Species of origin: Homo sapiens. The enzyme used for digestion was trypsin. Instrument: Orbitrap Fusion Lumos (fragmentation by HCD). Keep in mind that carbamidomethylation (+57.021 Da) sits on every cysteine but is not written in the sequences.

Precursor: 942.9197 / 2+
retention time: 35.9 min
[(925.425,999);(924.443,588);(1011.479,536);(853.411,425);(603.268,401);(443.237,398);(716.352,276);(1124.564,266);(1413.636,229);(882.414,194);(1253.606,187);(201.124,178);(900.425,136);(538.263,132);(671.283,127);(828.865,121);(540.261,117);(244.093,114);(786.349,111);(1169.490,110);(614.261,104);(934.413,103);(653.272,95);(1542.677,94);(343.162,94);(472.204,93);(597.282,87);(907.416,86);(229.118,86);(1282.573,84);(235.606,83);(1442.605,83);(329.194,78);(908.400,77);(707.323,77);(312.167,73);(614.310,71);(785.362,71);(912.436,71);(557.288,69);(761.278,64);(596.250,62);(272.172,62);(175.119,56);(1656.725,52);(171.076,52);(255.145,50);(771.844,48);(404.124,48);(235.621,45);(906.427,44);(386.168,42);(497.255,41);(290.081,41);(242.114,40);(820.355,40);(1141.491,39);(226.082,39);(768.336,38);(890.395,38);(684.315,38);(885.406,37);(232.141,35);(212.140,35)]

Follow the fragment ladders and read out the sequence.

Precursor neutral mass is 1883.825 Da (m/z 942.9197, charge state 2+).

The y series goes from the C-terminus, and its starting value is water plus a proton (19.018):
y1 175.119: +156.101 = R
y2 232.141: +57.022 = G
y4 443.237: +211.096 = a gap, perhaps N + P
y5 603.268: +160.031 = C(+57.02)
y6 716.352: +113.084 = L/I
y7 853.411: +137.059 = H
y8 924.443: +71.032 = A
y9 1011.479: +87.036 = S
y10 1124.564: +113.085 = L/I
y11 1253.606: +129.042 = E
y12 1413.636: +160.030 = C(+57.02)
y13 1542.677: +129.041 = E
y14 1656.725: +114.048 = N
How far from the last y ion to MH+? 228.11 = a gap, perhaps D + L/I, or E + V, or M + P

b ladder from the N-terminus, baseline proton = 1.007:
b2 229.118: +228.111 = a gap, perhaps D + L/I, or E + V, or M + P
b3 343.162: +114.044 = N
b4 472.204: +129.042 = E
b6 761.278: +289.074 = a gap, perhaps C(+57.02) + E
b? 1169.490: +408.212 = a gap that this step does not resolve
b? 1282.573: +113.083 = L/I
b? 1442.605: +160.032 = C(+57.02)

Reading, N- to C-terminus: [228.111 Da]NECELSAHLC[211.096 Da]GR (unresolved stretches are given as masses). Read L as L or I.

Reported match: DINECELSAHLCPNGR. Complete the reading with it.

228.111: DI, 228.111 by calculation
211.096: PN, 211.096 by calculation
Calculated mass 1883.825 Da; observed 1883.825 Da.

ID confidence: secure, 99%
Fragment matches: y1 (175.119) | y2 (232.141) | y4 (443.237) | y5 (603.268) | y6 (716.352) | y7 (853.411) | y8 (924.443) | y9 (1011.479) | y10 (1124.564) | y11 (1253.606) | y12 (1413.636) | y12²⁺ (707.323) | y13 (1542.677) | y13²⁺ (771.844) | y14 (1656.725) | y14²⁺ (828.865) | y15²⁺ (885.406) | b2 (229.118) | b3 (343.162) | b4 (472.204) | b6 (761.278) | b10 (1169.490) | b11 (1282.573) | b12 (1442.605) | y8-NH3 (907.416) | y14-NH3²⁺ (820.355) | a2 (201.124) | a10 (1141.491) | parent-NH3²⁺ (934.413) | NE-H2O internal (226.082) | NE internal (244.093) | EC internal (290.081) | NEC internal (404.124)